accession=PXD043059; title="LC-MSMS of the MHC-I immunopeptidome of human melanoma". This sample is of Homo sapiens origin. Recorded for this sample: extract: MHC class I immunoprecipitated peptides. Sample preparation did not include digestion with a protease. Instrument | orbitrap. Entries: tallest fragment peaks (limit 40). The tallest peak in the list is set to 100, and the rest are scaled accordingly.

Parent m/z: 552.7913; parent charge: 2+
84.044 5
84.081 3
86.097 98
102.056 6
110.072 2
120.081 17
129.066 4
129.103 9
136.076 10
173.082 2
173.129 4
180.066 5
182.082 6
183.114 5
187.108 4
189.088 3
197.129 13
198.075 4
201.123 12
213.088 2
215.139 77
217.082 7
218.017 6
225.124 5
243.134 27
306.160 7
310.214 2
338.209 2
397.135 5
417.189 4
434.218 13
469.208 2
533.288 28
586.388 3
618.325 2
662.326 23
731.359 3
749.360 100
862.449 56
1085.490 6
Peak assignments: 306.160 y2 +RM, 434.218 y3 +Q, 533.288 y4 +V, 662.326 y5 +E, 749.360 y6 +S, 862.449 y7 +I, 243.134 b2 +EI, 417.189 y3-NH3, 731.359 y6-H2O, 225.124 b2-H2O, 338.209 b3-H2O, 102.056 a1, 215.139 a2, 173.129 IS-CO internal, 183.114 IS-H2O internal, 189.088 SE-CO internal, 201.123 IS internal, 217.082 SE internal, 84.044 immonium E-H2O, 86.097 immonium L/I
ID: EIISEVQRM
P(correct): 0.99
PTMs: none | Chemical formula: C46H81N13O16S | Calculated mass: 1103.5645 Da | Precursor error: +3.2 ppm | Share of listed intensity explained: 82% | Cleavages seen: 6 of 8 | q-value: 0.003 | Source protein: Arf-GAP with SH3 domain, ANK repeat and PH domain-containing protein 2 (ASAP2, O43150) | Location: 422-430 | Organism: Homo sapiens | Order taken from the database: E1-I2, R8-M9